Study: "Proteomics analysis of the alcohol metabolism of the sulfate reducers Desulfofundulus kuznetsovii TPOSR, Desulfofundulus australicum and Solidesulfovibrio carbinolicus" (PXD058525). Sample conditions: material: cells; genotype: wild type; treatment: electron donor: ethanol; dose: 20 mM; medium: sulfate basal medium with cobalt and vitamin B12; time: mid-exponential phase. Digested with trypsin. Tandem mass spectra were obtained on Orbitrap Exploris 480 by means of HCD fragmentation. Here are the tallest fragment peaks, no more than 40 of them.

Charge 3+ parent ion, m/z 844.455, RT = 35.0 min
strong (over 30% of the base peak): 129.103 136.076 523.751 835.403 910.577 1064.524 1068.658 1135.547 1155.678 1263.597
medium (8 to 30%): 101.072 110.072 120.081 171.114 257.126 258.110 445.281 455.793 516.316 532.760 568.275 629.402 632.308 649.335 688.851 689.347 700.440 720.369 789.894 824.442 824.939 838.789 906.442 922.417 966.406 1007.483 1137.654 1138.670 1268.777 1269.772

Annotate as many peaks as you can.
immonium Q at 101.072, y1-H2O at 129.103, immonium Y at 136.076, internal LG at 171.114, internal GAQ at 257.126, internal ADA at 258.110, y5 at 445.281, y10++ at 455.793, y6 at 516.316, b10-H2O++ at 523.751, b10++ at 532.760, b11++ at 568.275, y7 at 629.402, b12++ at 632.308, b5 at 649.335, b13++ at 688.851, b13++ 13C at 689.347, y8 at 700.440, b6 at 720.369, b7 at 835.403, p-NH3+++ at 838.789, b8 at 906.442, y10 at 910.577, b9 at 1007.483, b10 at 1064.524, y12 at 1068.658, b11 at 1135.547, y13-H2O at 1137.654, y13-NH3 at 1138.670, y13 at 1155.678, b12 at 1263.597, y14 at 1268.777, y14 13C at 1269.772

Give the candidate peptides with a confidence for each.
SREYLADATGAQLSGTPLALAGALGK (0.90)

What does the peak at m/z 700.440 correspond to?
The m/z 700.440 peak is y8, meaning the last 8 residues (ALAGALGK), charge 1+.

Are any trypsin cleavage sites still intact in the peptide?
Yes; the enzyme missed 1, after R2.

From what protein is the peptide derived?
Protease HtpX homolog (htpX, A0A4P6HRL3, Solidesulfovibrio carbinolicus), residues 207 to 232.